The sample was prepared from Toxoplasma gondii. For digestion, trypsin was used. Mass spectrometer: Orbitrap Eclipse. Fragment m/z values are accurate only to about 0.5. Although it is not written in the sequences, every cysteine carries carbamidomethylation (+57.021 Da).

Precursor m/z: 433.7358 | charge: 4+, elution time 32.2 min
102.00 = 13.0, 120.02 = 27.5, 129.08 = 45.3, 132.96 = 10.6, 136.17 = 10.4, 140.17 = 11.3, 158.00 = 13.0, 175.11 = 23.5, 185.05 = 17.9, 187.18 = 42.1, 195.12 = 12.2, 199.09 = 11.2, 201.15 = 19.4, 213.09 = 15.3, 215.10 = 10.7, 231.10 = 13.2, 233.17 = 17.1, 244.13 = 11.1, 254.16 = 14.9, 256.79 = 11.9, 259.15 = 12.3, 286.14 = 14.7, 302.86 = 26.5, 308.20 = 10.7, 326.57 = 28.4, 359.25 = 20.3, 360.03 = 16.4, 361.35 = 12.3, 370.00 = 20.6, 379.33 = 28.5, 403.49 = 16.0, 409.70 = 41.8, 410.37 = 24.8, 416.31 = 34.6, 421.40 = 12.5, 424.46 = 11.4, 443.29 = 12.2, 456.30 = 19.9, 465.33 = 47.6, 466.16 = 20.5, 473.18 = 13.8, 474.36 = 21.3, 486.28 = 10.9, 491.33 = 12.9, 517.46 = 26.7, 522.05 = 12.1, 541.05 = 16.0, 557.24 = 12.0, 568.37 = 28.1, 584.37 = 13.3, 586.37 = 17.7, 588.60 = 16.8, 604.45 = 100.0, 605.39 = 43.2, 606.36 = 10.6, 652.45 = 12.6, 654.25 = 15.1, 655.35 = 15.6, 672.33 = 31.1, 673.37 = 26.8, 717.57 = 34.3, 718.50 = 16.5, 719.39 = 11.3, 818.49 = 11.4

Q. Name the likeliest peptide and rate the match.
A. AKDQNDLETLSTLKR (confidence 0.99)

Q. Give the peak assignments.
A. 175.11 [y1] | 302.86 [y5^2] | 409.70 [y7^2] | 416.31 [y3] | 443.29 [b4] | 465.33 [y8-H2O^2] | 474.36 [y8^2] | 517.46 [y4] | 557.24 [b5] | 586.37 [y5-H2O] | 588.60 [y10^2] | 604.45 [y5] | 605.39 [y5 M+1] | 655.35 [b6-NH3] | 672.33 [b6] | 717.57 [y6] | 718.50 [y6 M+1] | 818.49 [y7]